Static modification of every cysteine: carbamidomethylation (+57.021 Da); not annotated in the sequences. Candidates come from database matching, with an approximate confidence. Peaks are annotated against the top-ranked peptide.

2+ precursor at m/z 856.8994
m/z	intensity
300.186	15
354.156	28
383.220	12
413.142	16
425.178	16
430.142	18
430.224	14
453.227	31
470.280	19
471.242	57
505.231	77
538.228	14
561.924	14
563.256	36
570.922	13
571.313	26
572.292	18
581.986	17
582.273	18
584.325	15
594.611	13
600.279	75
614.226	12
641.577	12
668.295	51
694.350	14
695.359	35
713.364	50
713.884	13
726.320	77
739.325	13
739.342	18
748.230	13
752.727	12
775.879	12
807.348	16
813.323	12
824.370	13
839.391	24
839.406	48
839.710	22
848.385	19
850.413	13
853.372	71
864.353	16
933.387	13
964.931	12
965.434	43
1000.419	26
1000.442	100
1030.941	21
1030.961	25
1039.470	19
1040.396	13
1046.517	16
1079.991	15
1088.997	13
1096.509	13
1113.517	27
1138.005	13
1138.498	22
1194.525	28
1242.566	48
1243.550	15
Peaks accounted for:
- b4-H2O, 453.23
- b4, 471.24
- y4, 505.23
- a5, 572.29
- b5-H2O, 582.27
- b5, 600.28
- y5, 668.30
- b6-H2O, 695.36
- b6, 713.36
- y6, 739.33
- prec-NH3++, 848.39
- y7, 853.37
- y8, 1000.44
- y9-NH3, 1096.51
- y9, 1113.52
- y10, 1242.57
Shortlist: {"EEIVEIFNAYSENR": "confident, 99%"}
Mass error: -12.3 ppm
Share of listed intensity explained: 43%
Measured neutral mass: 1711.784 Da
Order not fixed by the main ion series: E1-V4, S11-R14

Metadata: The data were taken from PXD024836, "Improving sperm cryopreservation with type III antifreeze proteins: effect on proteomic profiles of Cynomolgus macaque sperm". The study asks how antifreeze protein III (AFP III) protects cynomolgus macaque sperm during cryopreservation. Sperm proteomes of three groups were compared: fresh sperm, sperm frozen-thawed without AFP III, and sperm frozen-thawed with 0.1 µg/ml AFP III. The sample: organism: Macaca fascicularis; material: sperm. The protein sample was treated with trypsin for digestion. MS used: timsTOF Pro.